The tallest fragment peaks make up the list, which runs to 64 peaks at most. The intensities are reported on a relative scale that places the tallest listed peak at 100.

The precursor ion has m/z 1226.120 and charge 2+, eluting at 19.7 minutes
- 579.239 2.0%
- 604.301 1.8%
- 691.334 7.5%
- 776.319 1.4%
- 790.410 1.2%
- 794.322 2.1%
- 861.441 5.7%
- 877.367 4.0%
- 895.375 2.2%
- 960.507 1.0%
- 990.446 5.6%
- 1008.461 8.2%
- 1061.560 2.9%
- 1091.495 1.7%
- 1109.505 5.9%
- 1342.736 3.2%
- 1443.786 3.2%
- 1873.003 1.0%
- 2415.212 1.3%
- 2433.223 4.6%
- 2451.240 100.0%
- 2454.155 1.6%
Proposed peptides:
* AYQTDGGTTITPALTVAVSQDVSR - 90%
PTMs: none; Formula: C104H171N29O39; Theoretical neutral mass: 2450.2289 Da; Cleavages seen: 11 of 23; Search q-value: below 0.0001; From protein: Outer membrane autotransporter barrel domain protein (Amuc_0687, B2UPY9); Organism: Akkermansia muciniphila; Observed mass: 2450.225 Da; Stretches of unproven order: A1-D5, G6-T8, P12-L14, Q20-R24
Matched peaks: y5 (604.301), y6 (691.334), y7 (790.410), y8 (861.441), y9 (960.507), y10 (1061.560), y13 (1342.736), y14 (1443.786), y19 (1873.003), b5 (579.239), b8 (794.322), b9 (895.375), b10 (1008.461), b11 (1109.505), b8-H2O (776.319), b9-H2O (877.367), b10-H2O (990.446), b11-H2O (1091.495), prec (2451.240)

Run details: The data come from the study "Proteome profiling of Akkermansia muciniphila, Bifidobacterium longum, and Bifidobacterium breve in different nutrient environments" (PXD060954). The sample material stems from Akkermansia muciniphila ATCC BAA-835. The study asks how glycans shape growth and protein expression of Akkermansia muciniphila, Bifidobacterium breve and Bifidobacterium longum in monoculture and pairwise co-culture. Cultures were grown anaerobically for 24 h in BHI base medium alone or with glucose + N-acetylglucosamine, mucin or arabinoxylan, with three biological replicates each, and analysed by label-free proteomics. Proteins were subjected to digestion with trypsin. Tandem mass spectra were obtained on timsTOF Pro.